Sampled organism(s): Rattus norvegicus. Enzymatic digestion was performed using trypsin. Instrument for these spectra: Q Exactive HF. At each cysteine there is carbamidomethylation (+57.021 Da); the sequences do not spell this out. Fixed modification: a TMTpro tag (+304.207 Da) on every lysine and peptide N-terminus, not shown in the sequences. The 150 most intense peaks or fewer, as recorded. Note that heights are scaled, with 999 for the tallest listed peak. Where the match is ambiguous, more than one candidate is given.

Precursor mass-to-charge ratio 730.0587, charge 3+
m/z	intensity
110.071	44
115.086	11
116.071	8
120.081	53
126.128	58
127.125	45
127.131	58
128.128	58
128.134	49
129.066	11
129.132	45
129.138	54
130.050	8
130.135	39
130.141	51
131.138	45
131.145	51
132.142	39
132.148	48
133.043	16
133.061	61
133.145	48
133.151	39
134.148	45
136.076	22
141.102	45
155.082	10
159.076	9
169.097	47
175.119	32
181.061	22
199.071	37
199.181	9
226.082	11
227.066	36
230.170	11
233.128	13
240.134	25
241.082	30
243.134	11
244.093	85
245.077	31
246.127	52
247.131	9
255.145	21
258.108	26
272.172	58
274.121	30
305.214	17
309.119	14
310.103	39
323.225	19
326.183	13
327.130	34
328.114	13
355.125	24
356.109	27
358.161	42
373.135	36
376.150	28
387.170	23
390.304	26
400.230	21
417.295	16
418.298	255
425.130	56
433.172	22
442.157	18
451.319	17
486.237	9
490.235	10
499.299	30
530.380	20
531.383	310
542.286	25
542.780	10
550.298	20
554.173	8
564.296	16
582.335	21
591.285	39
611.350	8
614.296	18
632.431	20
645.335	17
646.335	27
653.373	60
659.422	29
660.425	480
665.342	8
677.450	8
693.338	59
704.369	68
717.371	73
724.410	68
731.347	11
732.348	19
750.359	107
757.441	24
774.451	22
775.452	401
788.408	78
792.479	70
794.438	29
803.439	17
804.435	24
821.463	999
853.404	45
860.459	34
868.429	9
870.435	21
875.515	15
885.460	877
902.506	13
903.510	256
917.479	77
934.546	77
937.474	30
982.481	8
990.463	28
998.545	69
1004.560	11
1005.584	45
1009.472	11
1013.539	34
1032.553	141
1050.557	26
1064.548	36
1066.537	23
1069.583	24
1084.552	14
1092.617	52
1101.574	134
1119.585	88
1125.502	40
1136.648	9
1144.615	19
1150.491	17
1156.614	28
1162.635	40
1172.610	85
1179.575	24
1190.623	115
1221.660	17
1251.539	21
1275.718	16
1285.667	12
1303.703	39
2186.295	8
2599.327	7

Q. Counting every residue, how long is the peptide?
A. Peptide length = 17 residues.

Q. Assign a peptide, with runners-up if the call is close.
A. ILEDQESALPAAM(ox)VQPR
Certainty: 99%

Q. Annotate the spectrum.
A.
reporter	126.128
reporter	127.125
reporter	127.131
reporter	128.128
reporter	128.134
reporter	129.132
reporter	129.138
reporter	130.135
reporter	130.141
reporter	131.138
reporter	131.145
reporter	132.142
reporter	132.148
reporter	133.145
reporter	133.151
reporter	134.148
internal-PA-CO	141.102
internal-SA	159.076
internal-PA	169.097
y1	175.119
internal-ED-H2O	227.066
internal-PAA	240.134
internal-LE	243.134
internal-DQ	244.093
internal-ED	245.077
y2-NH3	255.145
internal-QE	258.108
y2	272.172
intact tag	305.214
internal-EDQ-H2O	355.125
internal-LED	358.161
internal-EDQ	373.135
internal-PAAM(ox)	387.170
a1	390.304
y3	400.230
b1	418.298
internal-PAAM(ox)V	486.237
y4	499.299
b2	531.383
y5-CH4SO	582.335
internal-PAAM(ox)VQ	614.296
a3	632.431
y5	646.335
y6-CH4SO	653.373
b3	660.425
y6	717.371
y7-CH4SO	724.410
b4-H2O	757.441
b4	775.452
y7	788.408
y8-CH4SO	821.463
y8-NH3	868.429
a5	875.515
y8	885.460
b5	903.510
y9-CH4SO	934.546
y9	998.545
a6	1004.560
y10-CH4SO	1005.584
b6	1032.553
y10	1069.583
y11-CH4SO	1092.617
b7-H2O	1101.574
b7	1119.585
y11	1156.614
a8	1162.635
b8-H2O	1172.610
b8	1190.623
y12-CH4SO	1221.660
a9	1275.718
y12	1285.667
b9	1303.703
Probably mixed in: SDGEGPYDFGGVLTNSNR [z=3] - y4 490.235, b3 564.296, y5 591.285, b4 693.338, y6 704.369, b5 750.359, y7 803.439, y8 860.459, y9 917.479, y10 1064.548, b8 1125.502, y11 1179.575